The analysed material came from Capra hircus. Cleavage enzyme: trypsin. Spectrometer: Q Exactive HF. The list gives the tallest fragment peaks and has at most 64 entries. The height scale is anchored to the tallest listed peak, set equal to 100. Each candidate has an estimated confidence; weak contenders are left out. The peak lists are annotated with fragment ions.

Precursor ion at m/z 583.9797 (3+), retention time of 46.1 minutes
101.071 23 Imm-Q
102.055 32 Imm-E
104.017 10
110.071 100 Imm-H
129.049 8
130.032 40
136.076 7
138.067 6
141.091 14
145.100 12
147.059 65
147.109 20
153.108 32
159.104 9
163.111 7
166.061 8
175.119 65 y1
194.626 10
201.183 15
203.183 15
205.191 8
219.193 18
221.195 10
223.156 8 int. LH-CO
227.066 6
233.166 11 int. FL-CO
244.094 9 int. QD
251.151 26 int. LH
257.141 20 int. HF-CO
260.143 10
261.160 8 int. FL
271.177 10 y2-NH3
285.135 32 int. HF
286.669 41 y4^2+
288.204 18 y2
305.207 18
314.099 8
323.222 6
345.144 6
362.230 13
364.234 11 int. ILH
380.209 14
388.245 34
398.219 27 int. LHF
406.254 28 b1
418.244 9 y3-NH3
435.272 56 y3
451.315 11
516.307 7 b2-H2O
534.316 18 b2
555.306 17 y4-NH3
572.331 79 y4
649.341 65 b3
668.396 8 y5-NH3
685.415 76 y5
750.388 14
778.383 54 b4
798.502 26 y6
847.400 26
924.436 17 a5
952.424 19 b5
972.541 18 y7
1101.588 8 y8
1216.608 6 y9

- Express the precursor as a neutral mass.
  Multiplying (m/z − 1.00728) by 3 gives a neutral mass of 1748.917 Da.

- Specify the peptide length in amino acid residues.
  A total of 11 residues.

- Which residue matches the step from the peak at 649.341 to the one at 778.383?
  For a gap of 129.042, the match is glutamate (E), with residue mass 129.043.

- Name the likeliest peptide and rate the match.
  (itraq8)-TQDEC(pam)ILHFLR
Match confidence: highly likely, 90%
Close rivals: none in contention